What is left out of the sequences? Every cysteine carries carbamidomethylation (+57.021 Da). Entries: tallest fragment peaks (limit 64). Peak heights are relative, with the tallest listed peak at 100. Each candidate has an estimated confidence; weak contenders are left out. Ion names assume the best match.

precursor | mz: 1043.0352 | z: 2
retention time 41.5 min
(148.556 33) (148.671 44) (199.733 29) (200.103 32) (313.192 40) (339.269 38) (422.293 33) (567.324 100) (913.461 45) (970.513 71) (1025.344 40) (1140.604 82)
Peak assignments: b2 = 200.103, b3 = 313.192, y5 = 567.324, y10 = 970.513, y12 = 1140.604
Candidates, best first:
1. QAIQNSGM[Oxidation]VGLGGAAFPSHVK	90%
Modified residues: oxidation on M8
Theoretical neutral mass: 2084.0473 Da
Share of listed intensity explained: 55%
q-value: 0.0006
Precursor neutral mass: 2084.056 Da
Residues whose order the peaks leave open: Q1-A2, Q4-V9, G10-L11, G12-F16, P17-K21

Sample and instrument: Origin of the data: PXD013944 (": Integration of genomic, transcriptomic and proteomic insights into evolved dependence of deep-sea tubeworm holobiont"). Conditions of this sample: organism: Paraescarpia echinospica with endosymbiont; material: trophosome; setting: deep-sea cold seep. The protease used was trypsin. Recorded on LTQ Orbitrap.